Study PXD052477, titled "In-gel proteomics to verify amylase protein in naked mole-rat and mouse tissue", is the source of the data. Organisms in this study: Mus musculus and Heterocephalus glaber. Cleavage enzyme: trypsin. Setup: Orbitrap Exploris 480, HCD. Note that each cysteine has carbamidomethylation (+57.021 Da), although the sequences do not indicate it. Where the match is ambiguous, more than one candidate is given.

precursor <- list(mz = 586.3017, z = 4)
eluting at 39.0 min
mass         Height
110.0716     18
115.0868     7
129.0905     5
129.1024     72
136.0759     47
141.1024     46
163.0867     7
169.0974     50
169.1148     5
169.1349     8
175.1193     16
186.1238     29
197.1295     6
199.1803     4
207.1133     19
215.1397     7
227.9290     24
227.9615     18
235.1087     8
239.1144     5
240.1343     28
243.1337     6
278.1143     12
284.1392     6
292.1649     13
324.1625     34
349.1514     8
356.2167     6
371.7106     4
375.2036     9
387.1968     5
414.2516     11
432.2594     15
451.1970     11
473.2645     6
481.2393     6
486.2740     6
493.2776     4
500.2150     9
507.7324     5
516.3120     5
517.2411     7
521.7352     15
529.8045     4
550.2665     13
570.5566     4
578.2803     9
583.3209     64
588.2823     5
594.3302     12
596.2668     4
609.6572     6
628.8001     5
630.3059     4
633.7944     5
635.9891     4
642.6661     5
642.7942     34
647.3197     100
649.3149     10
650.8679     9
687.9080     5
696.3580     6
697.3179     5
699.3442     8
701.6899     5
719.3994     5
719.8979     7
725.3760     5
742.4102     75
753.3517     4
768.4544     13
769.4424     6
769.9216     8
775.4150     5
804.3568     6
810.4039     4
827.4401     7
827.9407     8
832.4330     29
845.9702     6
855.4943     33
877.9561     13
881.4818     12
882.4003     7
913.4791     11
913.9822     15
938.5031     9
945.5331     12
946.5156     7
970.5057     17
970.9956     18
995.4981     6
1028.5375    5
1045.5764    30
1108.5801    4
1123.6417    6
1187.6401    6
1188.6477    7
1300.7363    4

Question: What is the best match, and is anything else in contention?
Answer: PAAYNATDTHLEILGKPVM[Oxidation]ER (0.99)

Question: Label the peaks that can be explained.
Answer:
110.07: immonium H
136.08: immonium Y
141.10: a2
169.10: b2
169.13: internal PV-CO
175.12: y1
186.12: internal GK
197.13: internal PV
207.11: internal AY-CO
215.14: internal LE-CO
235.11: internal AY
239.11: internal TH
240.13: b3
243.13: internal LE
278.11: internal YN
292.16: y5-CH4SO(2+)
324.16: y5(2+)
349.15: internal AYN
356.22: internal LEI
387.20: y3-CH4SO
451.20: y3
473.26: y8(2+)
481.24: internal THLE
493.28: internal HLEI
500.22: b5-NH3
517.24: b5
521.74: b10(2+)
529.80: y9(2+)
550.27: y4
578.28: b11(2+)
583.32: y5-CH4SO
588.28: b6
594.33: y10(2+)
633.79: b12-H2O(2+)
642.79: b12(2+)
647.32: y5
650.87: y11(2+)
699.34: b13(2+)
701.69: y18(3+)
719.40: y12(2+)
719.90: y12(2+) isotope
725.38: y19(3+)
769.92: y13(2+)
775.42: y6
804.36: b8
827.44: y14(2+)
827.94: y14(2+) isotope
832.43: y7
877.96: y15(2+)
881.48: y16-CH4SO(2+)
913.48: y16(2+)
913.98: y16(2+) isotope
938.50: y17-CH4SO(2+)
945.53: y8
946.52: b18(2+)
970.51: y17(2+)
1123.64: y10-CH4SO
1187.64: y10
1188.65: y10 isotope
1300.74: y11